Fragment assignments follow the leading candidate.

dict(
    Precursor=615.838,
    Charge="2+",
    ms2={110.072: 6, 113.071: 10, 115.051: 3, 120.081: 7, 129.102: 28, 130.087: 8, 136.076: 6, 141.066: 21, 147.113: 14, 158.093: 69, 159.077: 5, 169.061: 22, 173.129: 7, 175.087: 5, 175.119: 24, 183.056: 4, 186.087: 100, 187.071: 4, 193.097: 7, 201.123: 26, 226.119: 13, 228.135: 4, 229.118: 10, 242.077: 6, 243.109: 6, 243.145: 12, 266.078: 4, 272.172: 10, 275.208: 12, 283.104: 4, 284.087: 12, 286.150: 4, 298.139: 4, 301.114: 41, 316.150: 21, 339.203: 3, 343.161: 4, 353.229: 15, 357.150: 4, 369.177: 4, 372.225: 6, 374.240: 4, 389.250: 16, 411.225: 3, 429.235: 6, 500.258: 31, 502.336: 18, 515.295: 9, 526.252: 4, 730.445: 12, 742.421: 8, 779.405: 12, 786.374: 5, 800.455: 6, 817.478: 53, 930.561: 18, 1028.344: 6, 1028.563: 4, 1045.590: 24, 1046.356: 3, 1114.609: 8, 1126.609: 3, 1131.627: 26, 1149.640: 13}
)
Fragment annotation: [(129.102, "y1-18"), (130.087, "y1-17"), (147.113, "y1"), (158.093, "a2"), (159.077, "int. AD-28"), (169.061, "b2-17"), (173.129, "int. IS-28"), (186.087, "b2"), (187.071, "int. AD"), (201.123, "int. IS"), (228.135, "int. LN"), (229.118, "int. DI"), (243.145, "int. NK"), (275.208, "y2"), (283.104, "b3-18"), (284.087, "b3-17"), (298.139, "int. DIS-18"), (301.114, "b3"), (316.150, "int. DIS"), (343.161, "int. DLN"), (372.225, "y3-17"), (389.250, "y3"), (429.235, "int. DISL"), (502.336, "y4"), (730.445, "y6"), (800.455, "y7-17"), (817.478, "y7"), (930.561, "y8"), (1028.563, "y9-17"), (1045.590, "y9")]
ID: NADISLDLNKK - 99%
Modifications: none
Share of listed intensity explained: 66%
Backbone bonds with an ion: 8 of 10
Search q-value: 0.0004
Neutral mass: 1229.661 Da
Order not shown by the fragments: N1-A2, L6-D7

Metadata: The study's record names Spodoptera frugiperda and Trichoplusia ni. The enzyme used for digestion was trypsin. Multiply charged fragments may be listed at their singly charged m/z, since the data were charge-deconvoluted.